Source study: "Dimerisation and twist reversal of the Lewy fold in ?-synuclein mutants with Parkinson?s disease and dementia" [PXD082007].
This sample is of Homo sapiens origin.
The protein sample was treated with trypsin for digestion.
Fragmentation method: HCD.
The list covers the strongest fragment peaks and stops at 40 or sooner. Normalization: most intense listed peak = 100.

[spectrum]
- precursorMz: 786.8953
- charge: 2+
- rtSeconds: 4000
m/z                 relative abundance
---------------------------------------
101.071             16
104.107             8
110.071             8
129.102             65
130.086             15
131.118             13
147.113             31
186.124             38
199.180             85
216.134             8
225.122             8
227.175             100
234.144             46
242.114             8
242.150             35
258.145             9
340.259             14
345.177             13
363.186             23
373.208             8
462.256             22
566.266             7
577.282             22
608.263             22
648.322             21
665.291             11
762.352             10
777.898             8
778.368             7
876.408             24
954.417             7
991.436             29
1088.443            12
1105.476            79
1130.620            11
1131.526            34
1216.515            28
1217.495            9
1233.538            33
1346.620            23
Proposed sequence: LLLQNDNNADVESK, probability 99%
Mods: none | Theoretical neutral mass: 1571.7791 Da | Precursor error: -1.9 ppm | Matched intensity: 82% | Bonds covered: 12 of 13 | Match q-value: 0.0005 | Taxon: Homo sapiens | Observed mass: 1571.776 Da | Cleavage: one end was not made by the enzyme | Order not fixed by the main ion series: none
Labelled peaks: immonium Q at 101.071, y(1)-18 at 129.102, y(1)-17 at 130.086, y(1) at 147.113, a(2) at 199.180, y(2)-18 at 216.134, b(2) at 227.175, y(2) at 234.144, int(LQ) at 242.150, b(3) at 340.259, y(3)-18 at 345.177, y(3) at 363.186, y(4) at 462.256, y(5) at 577.282, y(11)-18^2 at 608.263, y(6) at 648.322, y(12)-17^2 at 665.291, y(7) at 762.352, precursor-18^2 at 777.898, y(8) at 876.408, y(9) at 991.436, y(10)-17 at 1088.443, y(10) at 1105.476, y(11)-17 at 1216.515, y(11) at 1233.538, y(12) at 1346.620